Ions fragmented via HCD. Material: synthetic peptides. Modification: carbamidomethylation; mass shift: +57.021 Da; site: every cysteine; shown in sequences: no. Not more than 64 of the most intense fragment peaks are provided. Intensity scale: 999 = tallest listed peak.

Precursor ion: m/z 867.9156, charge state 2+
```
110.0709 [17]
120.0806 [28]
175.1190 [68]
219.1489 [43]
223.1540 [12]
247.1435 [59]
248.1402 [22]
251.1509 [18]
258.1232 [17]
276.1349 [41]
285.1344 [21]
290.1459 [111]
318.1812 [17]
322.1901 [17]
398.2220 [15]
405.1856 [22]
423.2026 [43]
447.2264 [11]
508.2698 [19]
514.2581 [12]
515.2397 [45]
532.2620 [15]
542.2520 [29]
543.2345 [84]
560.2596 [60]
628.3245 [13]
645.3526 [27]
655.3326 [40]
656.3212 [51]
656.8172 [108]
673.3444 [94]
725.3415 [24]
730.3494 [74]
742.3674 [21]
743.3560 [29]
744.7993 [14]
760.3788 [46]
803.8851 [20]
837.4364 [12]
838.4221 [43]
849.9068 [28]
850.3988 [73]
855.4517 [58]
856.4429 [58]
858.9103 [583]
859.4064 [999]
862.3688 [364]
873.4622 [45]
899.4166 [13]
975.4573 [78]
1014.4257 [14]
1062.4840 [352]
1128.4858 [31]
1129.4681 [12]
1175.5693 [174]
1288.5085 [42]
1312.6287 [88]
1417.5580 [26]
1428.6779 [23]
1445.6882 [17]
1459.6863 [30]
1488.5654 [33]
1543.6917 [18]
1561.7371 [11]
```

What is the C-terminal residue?
The residue is arginine (R).

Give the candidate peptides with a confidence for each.
QFFHLSLPSSWDDR [secure, 99%]

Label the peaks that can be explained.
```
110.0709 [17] [immonium H]
120.0806 [28] [immonium F]
175.1190 [68] [y1]
219.1489 [43] [?]
223.1540 [12] [int HL-CO]
247.1435 [59] [?]
248.1402 [22] [a2]
251.1509 [18] [int HL]
258.1232 [17] [b2-H2O]
276.1349 [41] [b2]
285.1344 [21] [int FH]
290.1459 [111] [y2]
318.1812 [17] [?]
322.1901 [17] [?]
398.2220 [15] [int FHL]
405.1856 [22] [?]
423.2026 [43] [b3]
447.2264 [11] [?]
508.2698 [19] [?]
514.2581 [12] [?]
515.2397 [45] [?]
532.2620 [15] [?]
542.2520 [29] [b4-H2O]
543.2345 [84] [b4-NH3]
560.2596 [60] [b4]
628.3245 [13] [?]
645.3526 [27] [a5]
655.3326 [40] [b5-H2O]
656.3212 [51] [b5-NH3]
656.8172 [108] [y11++]
673.3444 [94] [b5]
725.3415 [24] [?]
730.3494 [74] [y12++]
742.3674 [21] [b6-H2O]
743.3560 [29] [b6-NH3]
744.7993 [14] [?]
760.3788 [46] [b6]
803.8851 [20] [y13++]
837.4364 [12] [?]
838.4221 [43] [?]
849.9068 [28] [?]
850.3988 [73] [?]
855.4517 [58] [b7-H2O]
856.4429 [58] [b7-NH3]
858.9103 [583] [precursor-H2O++]
859.4064 [999] [precursor-NH3++]
862.3688 [364] [y7]
873.4622 [45] [b7]
899.4166 [13] [?]
975.4573 [78] [y8]
1014.4257 [14] [?]
1062.4840 [352] [y9]
1128.4858 [31] [?]
1129.4681 [12] [?]
1175.5693 [174] [y10]
1288.5085 [42] [?]
1312.6287 [88] [y11]
1417.5580 [26] [?]
1428.6779 [23] [?]
1445.6882 [17] [b12]
1459.6863 [30] [y12]
1488.5654 [33] [?]
1543.6917 [18] [b13-NH3]
1561.7371 [11] [?]
```

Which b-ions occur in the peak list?
b2, b3, b4, b5, b6, b7 and b12.

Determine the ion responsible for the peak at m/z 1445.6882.
m/z: 1445.6882 | Ion: b12 | Description: the first 12 residues (QFFHLSLPSSWD), charge 1+